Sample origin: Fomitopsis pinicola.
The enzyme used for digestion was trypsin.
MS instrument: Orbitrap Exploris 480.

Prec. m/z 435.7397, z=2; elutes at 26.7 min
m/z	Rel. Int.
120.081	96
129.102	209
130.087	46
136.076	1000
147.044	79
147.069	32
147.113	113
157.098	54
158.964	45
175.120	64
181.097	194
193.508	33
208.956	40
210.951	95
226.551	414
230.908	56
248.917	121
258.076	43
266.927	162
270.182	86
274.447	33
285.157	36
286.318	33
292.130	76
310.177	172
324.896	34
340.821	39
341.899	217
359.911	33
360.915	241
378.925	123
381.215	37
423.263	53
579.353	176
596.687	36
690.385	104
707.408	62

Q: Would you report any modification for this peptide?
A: No.

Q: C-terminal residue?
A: K (lysine).

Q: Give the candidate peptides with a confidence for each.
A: YQGVLYK
Match confidence: secure, 99%

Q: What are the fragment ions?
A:
136.076: Y immonium
129.102: y1-18
579.353: y5
310.177: y2
147.113: y1
690.385: y6-17
270.182: int. GVL
292.130: b2
707.408: y6
157.098: int. GV
423.263: y3
130.087: y1-17
285.157: int. QGV

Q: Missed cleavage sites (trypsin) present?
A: Missed cleavages: none.

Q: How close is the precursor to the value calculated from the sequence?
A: Computed m/z 435.7396, giving +0.2 ppm error.

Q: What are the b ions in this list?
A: b2.

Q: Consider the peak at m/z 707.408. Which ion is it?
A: You are looking at y6 at m/z 707.408, which corresponds to the last 6 residues (QGVLYK), charge 1+.